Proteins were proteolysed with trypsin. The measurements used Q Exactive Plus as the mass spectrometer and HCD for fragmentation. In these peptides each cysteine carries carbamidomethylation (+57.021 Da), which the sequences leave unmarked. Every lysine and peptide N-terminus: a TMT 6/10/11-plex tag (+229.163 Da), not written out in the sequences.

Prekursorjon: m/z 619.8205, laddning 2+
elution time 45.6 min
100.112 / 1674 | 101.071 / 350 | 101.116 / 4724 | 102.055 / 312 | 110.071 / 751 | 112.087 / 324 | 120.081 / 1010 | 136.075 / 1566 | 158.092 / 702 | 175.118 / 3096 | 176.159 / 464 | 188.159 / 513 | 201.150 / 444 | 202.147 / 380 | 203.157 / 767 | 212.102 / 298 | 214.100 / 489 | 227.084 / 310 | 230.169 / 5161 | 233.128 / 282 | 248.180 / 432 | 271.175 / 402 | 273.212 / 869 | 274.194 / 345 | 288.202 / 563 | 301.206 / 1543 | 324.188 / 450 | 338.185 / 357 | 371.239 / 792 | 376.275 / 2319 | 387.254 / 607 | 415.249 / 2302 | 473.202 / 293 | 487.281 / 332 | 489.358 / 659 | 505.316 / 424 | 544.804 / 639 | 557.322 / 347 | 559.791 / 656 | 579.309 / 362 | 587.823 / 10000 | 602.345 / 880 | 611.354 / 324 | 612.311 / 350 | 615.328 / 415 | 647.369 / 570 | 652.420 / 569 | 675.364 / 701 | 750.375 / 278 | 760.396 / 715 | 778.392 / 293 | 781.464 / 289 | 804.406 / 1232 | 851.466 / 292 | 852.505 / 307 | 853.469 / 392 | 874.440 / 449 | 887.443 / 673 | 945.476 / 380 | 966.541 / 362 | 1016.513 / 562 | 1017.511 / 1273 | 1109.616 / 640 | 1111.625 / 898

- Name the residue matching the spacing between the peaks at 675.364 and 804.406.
  The observed gap, 129.042, agrees with the residue mass of glutamate (E), 129.043.

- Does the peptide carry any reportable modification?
  Yes. What should be reported: oxidation on M6.

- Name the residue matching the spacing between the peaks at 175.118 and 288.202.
  Peak-to-peak difference 113.084; matches leucine or isoleucine (L/I), residue mass 113.084.

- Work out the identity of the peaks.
  y1 +R 175.118
y2 +I 288.202
b1 +A 301.206
b2 +N 415.249
b4 +PY 675.364
b5 +E 804.406
y1-NH3 158.092
y2-NH3 271.175
y3-CH4SO 371.239
y6-CH4SO 760.396
y7-CH4SO 874.440
b6-CH4SO 887.443
a1 273.212
a2 387.254
a4 647.369
precursor-CH4SO 2+ 587.823
imm E 102.055
imm R-NH3 112.087
imm Y 136.075
intact tag 230.169

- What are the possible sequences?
    ANPYEM[Oxidation]IR (almost certain)

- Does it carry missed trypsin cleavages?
  Missed sites: 0.

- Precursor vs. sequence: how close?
  m/z (calc) = 619.8237; error = -5.1 ppm.